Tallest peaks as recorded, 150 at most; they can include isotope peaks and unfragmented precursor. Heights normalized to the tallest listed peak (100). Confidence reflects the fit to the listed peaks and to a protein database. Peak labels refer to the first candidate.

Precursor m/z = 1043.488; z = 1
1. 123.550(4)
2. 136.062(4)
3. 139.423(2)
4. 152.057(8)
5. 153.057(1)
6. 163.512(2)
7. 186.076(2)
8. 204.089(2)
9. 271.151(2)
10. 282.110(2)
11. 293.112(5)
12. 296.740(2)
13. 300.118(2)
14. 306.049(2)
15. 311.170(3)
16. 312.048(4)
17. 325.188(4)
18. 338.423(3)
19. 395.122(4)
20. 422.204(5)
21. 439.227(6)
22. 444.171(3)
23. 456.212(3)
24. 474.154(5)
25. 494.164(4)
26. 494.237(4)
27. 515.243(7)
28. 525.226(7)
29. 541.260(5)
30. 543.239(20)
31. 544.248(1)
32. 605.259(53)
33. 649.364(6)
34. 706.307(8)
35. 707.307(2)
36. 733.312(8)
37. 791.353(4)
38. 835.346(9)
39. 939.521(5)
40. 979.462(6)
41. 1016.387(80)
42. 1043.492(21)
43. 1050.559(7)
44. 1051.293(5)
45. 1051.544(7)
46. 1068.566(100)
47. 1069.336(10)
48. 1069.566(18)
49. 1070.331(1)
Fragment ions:
mz,ion
395.122,y(3)
605.259,y(5)
733.312,y(6)
311.170,b(3)
439.227,b(4)
649.364,b(6)
541.260,y(5)-CH4SO
422.204,b(4)-NH3
Assignment: NPVQPINDM(+15.99) (90%)
PTMs: oxidation on M9 | Elemental formula: C43H70N12O16S | Calculated monoisotopic mass: 1042.4753 Da | Backbone bonds with an ion: 3 of 8 | Observed mass: 1042.481 Da | Residues whose order the peaks leave open: N1-V3, P5-I6, N7-M9

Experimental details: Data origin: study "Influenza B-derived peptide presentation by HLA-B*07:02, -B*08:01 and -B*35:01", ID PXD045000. Sample from Homo sapiens. Sample conditions: strain: C1R.B*35:01; material: B-lymphoblastoid cells; genotype: transfected with HLA-B*35:01; treatment: uninfected; extract: HLA class I peptides immunopurified with W6/32 antibody; fraction: pool 3. Data were acquired on peptides that had not been treated with a protease. What were the spectra measured on? Q Exactive.